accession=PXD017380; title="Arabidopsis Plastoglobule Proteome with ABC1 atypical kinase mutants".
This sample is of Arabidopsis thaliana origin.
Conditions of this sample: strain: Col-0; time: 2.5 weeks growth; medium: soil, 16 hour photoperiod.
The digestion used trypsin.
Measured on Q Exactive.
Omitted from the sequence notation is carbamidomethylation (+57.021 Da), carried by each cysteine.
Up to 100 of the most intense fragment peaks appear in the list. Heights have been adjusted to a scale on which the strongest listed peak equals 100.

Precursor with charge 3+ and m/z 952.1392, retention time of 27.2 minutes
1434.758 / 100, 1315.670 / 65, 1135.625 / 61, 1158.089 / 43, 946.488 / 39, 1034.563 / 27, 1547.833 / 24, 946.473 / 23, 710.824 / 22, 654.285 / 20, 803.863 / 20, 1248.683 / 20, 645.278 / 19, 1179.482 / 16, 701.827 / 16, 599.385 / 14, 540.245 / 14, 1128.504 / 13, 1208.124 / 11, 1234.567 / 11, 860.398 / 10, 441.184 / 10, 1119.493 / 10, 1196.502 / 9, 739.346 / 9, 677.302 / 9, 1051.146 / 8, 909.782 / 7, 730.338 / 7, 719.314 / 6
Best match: SHSEVHDESGNKIGEITSGGFSPNLKK [0.90]
Mods: none | Chemical formula: C121H192N36O44 | Theoretical neutral mass: 2853.3893 Da | Error: +2.3 ppm | Cleavages seen: 11 of 26 | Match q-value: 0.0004 | Precursor neutral mass: 2853.396 Da
Fragment ions: 540.245 is b_5; 599.385 is y_5; 645.278 is b_12-H2O++; 654.285 is b_12++; 677.302 is b_6; 701.827 is b_13-H2O++; 710.824 is b_13++; 730.338 is b_14-H2O++; 739.346 is b_14++; 803.863 is b_15++; 860.398 is b_16++; 946.473 is prec-NH3+++; 1034.563 is y_10; 1119.493 is b_22-H2O++; 1128.504 is b_22++; 1135.625 is y_11; 1158.089 is y_22++; 1179.482 is b_11; 1248.683 is y_12; 1315.670 is y_25++; 1434.758 is y_14; 1547.833 is y_15